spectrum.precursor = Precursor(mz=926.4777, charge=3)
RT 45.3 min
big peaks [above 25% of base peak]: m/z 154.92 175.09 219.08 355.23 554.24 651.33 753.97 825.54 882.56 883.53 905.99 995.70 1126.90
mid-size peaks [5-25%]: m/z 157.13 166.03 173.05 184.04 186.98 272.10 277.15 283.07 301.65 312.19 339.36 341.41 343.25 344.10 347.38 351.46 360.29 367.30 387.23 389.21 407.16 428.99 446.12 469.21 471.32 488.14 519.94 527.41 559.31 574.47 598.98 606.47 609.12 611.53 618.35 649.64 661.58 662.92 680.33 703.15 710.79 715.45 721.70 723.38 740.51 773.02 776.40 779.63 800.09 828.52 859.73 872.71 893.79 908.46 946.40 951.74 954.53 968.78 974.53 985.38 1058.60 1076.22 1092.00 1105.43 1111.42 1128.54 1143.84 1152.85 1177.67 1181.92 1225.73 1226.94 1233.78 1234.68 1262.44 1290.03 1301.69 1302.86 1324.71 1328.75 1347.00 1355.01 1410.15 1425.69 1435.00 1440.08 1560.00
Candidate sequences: {"FVLTSIIQLMSCLCVMIGASIYTDR": "almost certain, 99%"}
PTMs: none
Molecular formula: C123H205N29O35S4
Monoisotopic mass: 2776.4036 Da
Intensity explained: 25%
Backbone bonds with an ion: 11 of 24
Neutral mass: 2776.411 Da
Ions assigned:
y1+: 175.09
y4+: 554.24
y7+: 825.54
y8+: 882.56
y9+: 995.70
y11+: 1225.73
y12+: 1328.75
y13++: 721.70
y14++: 773.02
b3+: 360.29
b6+: 661.58
b11+: 1233.78
a2+: 219.08
y8+ iso1: 883.53

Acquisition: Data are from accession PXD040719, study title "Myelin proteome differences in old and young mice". The sample comes from Mus musculus. The sample: strain: C57BL/6J; material: sciatic nerve myelin fraction (pooled nerves); extract: myelin isolated by sucrose gradient ultracentrifugation. The protease here was trypsin. Note that the data were acquired on Orbitrap Fusion Lumos with HCD fragmentation. Low-resolution MS/MS; allow 0.5 m/z on fragment masses.